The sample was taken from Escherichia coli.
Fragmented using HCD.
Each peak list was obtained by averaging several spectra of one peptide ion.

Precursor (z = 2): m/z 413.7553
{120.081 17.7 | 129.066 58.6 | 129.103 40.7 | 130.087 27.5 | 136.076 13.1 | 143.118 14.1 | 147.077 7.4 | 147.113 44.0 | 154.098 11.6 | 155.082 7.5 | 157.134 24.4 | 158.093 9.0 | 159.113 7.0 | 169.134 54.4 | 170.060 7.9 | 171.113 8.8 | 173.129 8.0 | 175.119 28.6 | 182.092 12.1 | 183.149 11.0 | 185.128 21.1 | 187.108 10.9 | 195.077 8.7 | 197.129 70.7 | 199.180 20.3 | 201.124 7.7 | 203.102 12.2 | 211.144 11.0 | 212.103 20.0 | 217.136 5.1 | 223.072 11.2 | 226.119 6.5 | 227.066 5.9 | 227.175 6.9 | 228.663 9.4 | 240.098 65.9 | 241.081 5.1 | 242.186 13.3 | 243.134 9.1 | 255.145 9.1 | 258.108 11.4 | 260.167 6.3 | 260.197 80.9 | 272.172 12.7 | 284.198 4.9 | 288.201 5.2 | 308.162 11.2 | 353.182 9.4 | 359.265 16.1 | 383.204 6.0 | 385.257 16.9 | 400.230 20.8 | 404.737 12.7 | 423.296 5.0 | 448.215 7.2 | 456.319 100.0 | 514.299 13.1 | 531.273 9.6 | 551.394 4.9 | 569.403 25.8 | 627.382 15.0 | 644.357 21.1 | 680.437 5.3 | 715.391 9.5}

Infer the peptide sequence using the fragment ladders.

Precursor neutral mass is 825.496 Da (m/z 413.7553, charge state 2+).

We read the y series from the C-terminus, starting from water plus a proton (19.018):
y1 147.113: +128.095 = K
y2 260.197: +113.084 = L/I
y3 359.265: +99.068 = V
y4 456.319: +97.054 = P
y5 569.403: +113.084 = L/I
From the final y ion to the whole peptide (MH+): 257.10 = tentatively A + W, or E + Q, order unknown

What the steps support is [gap 257.10]LPVLK; they leave the rest open. L = Leu or Ile.

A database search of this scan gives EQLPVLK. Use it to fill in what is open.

EQ weighs 257.101, for the gap of 257.10.
The peptide's calculated mass is 825.496 Da.

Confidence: near certain
Marked peaks: {"y4": 456.32, "y2": 260.20, "b2-H2O": 240.10, "y1": 147.11, "y1-H2O": 129.10, "y1-NH3": 130.09, "y5": 569.40, "y3": 359.27, "y2-H2O": 242.19, "b2": 258.11, "b3-H2O": 353.18, "y4^2+": 228.66, "y6-NH3": 680.44, "b2-NH3": 241.08, "internal LPVL": 423.30}